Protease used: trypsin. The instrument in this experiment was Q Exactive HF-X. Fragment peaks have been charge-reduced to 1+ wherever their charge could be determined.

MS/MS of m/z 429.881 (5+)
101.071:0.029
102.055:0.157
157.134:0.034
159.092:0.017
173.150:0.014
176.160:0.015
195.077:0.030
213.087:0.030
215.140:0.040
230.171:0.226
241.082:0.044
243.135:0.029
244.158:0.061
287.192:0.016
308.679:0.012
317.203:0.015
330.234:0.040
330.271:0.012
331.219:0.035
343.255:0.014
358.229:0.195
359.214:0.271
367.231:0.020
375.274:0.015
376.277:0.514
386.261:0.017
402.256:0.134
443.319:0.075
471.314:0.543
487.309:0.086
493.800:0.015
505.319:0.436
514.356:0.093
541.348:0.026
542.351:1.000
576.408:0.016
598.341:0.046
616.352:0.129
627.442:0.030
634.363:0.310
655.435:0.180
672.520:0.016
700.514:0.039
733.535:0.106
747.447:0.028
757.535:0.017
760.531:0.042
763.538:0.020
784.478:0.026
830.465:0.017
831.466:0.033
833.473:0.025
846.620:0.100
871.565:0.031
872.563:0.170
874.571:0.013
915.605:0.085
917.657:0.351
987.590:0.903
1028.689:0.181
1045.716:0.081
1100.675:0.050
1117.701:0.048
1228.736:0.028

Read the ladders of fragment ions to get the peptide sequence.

Given a precursor m/z of 429.881 and a charge of 5+, the neutral mass equals 2144.369 Da.

y ladder, read from the C-terminal end, beginning with water plus a proton (19.018):
y1 376.277: +357.259 = K(+229.16)
y2 733.535: +357.258 = K(+229.16)
y3 846.620: +113.085 = L/I
y4 917.657: +71.037 = A
y5 1045.716: +128.059 = Q
Step from the final y ion to the whole peptide (MH+): 1099.66 = an unassigned stretch

In the b series, reading runs from the N-terminus and begins at a proton (1.007):
b1 343.255: +342.248 = L/I with the terminal +229.16
b2 700.514: +357.259 = K(+229.16)
b3 757.535: +57.021 = G
b4 872.563: +115.028 = D
b5 987.590: +115.027 = D
b6 1100.675: +113.085 = L/I
b7 1228.736: +128.061 = Q

Matched peptide: (tmt)-LK(tmt)GDDLQAIK(tmt)K(tmt). Calculated mass: 2144.370 Da. The mass differences alone cannot distinguish L from I.

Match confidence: 99%
Explained peaks:
mz,ion
376.277,y1
733.535,y2
846.620,y3
917.657,y4
1045.716,y5
343.255,b1
700.514,b2
757.535,b3
872.563,b4
987.590,b5
1100.675,b6
1228.736,b7
1028.689,y5-17
672.520,a2
101.071,imm Q
230.171,cleaved tag